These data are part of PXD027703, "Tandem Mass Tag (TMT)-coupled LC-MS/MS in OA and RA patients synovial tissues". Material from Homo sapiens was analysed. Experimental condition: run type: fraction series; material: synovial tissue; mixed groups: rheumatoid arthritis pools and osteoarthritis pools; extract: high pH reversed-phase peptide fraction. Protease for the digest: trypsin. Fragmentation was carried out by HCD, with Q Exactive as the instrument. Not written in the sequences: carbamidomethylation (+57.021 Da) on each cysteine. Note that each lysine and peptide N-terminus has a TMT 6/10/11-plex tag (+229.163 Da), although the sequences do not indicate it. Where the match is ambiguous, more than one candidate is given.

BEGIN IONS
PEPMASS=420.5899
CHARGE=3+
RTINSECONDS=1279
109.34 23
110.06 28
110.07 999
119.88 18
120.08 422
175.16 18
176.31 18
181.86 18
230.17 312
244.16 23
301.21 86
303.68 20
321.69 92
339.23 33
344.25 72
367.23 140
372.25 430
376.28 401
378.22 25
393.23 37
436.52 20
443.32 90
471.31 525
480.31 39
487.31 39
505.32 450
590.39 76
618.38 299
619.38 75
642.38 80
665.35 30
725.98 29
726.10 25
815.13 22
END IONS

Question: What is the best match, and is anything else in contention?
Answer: AAVFHEK, probability 99%

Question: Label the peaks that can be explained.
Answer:
110.07 immonium H
120.08 immonium F
230.17 cleaved tag
244.16 y2-H2O^2+
301.21 b1
321.69 y3^2+
344.25 a2
372.25 b2
376.28 y1
378.22 b5^2+
443.32 a3
471.31 b3
487.31 y2-H2O
505.32 y2
590.39 a4
618.38 b4
642.38 y3

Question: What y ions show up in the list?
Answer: y1, y2 and y3.

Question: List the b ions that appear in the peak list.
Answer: b1, b2, b3, b4 and b5.

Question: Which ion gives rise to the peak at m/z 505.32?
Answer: Assignment for m/z 505.32: y2, i.e. the last 2 residues (EK), charge 1+.

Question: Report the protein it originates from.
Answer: Collagen alpha-2(VI) chain (COL6A2, P12110), residues 994 to 1000.